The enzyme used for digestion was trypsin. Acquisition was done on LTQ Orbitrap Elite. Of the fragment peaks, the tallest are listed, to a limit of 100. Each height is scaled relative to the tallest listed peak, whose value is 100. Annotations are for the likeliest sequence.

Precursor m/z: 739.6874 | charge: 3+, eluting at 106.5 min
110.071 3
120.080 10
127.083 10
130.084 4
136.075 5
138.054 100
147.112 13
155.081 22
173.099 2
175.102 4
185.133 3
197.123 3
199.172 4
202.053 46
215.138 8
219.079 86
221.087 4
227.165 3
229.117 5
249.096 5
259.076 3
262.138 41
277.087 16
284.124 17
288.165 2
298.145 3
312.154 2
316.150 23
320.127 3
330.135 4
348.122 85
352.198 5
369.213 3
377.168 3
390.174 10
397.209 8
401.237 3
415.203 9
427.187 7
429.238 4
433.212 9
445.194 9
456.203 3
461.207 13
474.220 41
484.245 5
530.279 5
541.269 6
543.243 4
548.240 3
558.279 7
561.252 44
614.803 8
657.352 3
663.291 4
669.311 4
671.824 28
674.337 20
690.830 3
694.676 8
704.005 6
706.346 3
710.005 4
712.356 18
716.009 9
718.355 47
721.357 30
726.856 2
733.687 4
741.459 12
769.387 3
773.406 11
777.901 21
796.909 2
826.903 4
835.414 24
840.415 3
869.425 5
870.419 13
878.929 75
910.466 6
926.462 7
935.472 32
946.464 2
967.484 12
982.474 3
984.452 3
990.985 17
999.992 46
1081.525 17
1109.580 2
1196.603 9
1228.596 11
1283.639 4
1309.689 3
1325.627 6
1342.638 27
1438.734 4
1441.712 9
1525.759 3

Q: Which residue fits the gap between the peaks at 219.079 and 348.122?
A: The interval measures 129.043 and matches glutamate (E), residue mass 129.043.

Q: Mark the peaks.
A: y1 +K = 147.112, y2 +D = 262.138, y3 +D = 377.168, y4 +P = 474.220, y5 +S = 561.252, y6 +I = 674.337, y7 +V = 773.406, y8 +H = 910.466, y9 +G = 967.484, y9(2+) = 484.245, y10 +N = 1081.525, y10(2+) = 541.269, y11 +F = 1228.596, y11(2+) = 614.803, y12 +N = 1342.638, y12(2+) = 671.824, y13 +V = 1441.712, y13(2+) = 721.357, y14(2+) +L = 777.901, y15(2+) +D = 835.414, y16(2+) +S = 878.929, y17(2+) +L = 935.472, y18(2+) +E = 999.992, y19(3+) +M(+15.99) = 716.009, b2 +AM(+15.99) = 219.079, b3 +E = 348.122, b4 +L = 461.207, b5 +S = 548.240, y1-NH3 = 130.084, y5-H2O = 543.243, y13-H2O(2+) = 712.356, y14-NH3(2+) = 769.387, y15-NH3(2+) = 826.903, y16-NH3(2+) = 870.419, y17-H2O(2+) = 926.462, y18-H2O(2+) = 990.985, b2-CH4SO = 155.081, b3-CH4SO = 284.124, b4-CH4SO = 397.209, a3 = 320.127, a4 = 433.212, precursor-CH4SO(3+) = 718.355, precursor-H2O(3+) = 733.687, int DL = 229.117, int M(+15.99)E-H2O = 259.076, int M(+15.99)E = 277.087, int LSD = 316.150, int LSDL = 429.238, int ELSD = 445.194, int FNGH = 456.203, Imm-H = 110.071, Imm-F = 120.080

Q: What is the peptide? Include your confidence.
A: AM(+15.99)ELSDLVNFNGHVISPDDK, probability 0.99